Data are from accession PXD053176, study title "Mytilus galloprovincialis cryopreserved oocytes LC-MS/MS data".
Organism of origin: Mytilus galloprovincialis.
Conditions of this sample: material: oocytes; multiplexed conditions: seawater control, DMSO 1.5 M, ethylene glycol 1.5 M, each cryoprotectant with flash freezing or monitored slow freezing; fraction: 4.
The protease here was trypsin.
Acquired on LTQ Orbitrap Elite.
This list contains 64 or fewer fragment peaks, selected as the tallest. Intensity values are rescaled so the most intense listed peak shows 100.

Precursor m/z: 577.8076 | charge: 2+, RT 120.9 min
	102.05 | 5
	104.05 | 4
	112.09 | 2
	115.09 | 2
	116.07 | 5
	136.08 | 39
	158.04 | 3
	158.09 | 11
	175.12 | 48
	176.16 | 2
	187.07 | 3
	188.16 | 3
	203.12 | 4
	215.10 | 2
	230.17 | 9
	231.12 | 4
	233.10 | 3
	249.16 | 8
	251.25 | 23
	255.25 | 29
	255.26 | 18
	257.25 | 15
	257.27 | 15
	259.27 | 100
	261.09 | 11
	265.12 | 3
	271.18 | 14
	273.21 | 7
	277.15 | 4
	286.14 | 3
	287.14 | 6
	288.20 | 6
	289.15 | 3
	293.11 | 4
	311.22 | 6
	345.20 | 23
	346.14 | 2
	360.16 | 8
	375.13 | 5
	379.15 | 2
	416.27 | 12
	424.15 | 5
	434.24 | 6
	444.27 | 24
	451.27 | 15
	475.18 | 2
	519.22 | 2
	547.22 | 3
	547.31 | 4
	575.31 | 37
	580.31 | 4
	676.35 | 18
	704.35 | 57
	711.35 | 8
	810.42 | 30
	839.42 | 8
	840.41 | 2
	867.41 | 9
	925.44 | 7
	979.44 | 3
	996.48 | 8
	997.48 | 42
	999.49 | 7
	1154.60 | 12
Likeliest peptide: [+229.1629]-DVMEYLR
Chance of being right: 99%
Elemental formula: C48[13C]4H84N11[15N]O15S; Theoretical neutral mass: 1153.6004 Da; Error: +0.2 ppm; Matched intensity: 58%; Bond coverage: 6 of 6; Source protein: Uncharacterized protein (MGAL_10B055462, A0A8B6GZE3); Protein positions: 391-397; Taxon: Mytilus galloprovincialis; Residues the ladder does not order: none
Matched peaks: 102.05 [immonium E] | 104.05 [immonium M] | 112.09 [immonium R-NH3] | 136.08 [immonium Y] | 158.09 [y1-NH3] | 175.12 [y1] | 203.12 [int. VM-CO] | 230.17 [cleaved tag] | 231.12 [int. VM] | 233.10 [int. ME-CO] | 249.16 [int. YL-CO] | 261.09 [int. ME] | 265.12 [int. EY-CO] | 271.18 [y2-NH3] | 277.15 [int. YL] | 288.20 [y2] | 293.11 [int. EY] | 345.20 [b1] | 360.16 [int. VME] | 416.27 [a2] | 424.15 [int. MEY] | 434.24 [y3-NH3] | 444.27 [b2] | 451.27 [y3] | 547.31 [a3] | 575.31 [b3] | 580.31 [y4] | 676.35 [a4] | 704.35 [b4] | 711.35 [y5] | 810.42 [y6] | 839.42 [a5] | 867.41 [b5] | 1154.60 [parent]